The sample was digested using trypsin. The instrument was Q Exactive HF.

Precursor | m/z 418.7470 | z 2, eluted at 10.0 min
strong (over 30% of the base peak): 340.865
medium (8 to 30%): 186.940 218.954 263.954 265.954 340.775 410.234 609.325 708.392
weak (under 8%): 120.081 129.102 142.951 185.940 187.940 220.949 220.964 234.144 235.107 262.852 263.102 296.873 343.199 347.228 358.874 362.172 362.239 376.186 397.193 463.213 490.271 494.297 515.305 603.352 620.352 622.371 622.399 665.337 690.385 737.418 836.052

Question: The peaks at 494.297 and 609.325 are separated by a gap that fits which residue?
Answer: Here the gap is 115.028, a match for aspartate (D) with its residue mass of 115.027.

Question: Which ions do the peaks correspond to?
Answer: 234.14 y2 +SK | 494.30 y4 +LF | 609.33 y5 +D | 708.39 y6 +V | 343.20 b3 +KVD | 603.35 b5 +LF | 690.39 b6 +S | 129.10 y1-H2O | 410.23 p-NH3 2+ | 376.19 int DLF | 120.08 imm(F)

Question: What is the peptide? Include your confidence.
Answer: {"KVDLFSK": "high, 98%"}

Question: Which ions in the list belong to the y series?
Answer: y2, y4, y5 and y6.

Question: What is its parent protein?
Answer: GH15225p (Ulp1, Q9VWK5), residues 1384 to 1390 (shared; other genes: 1).

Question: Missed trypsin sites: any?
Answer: 1 left uncut: after K1.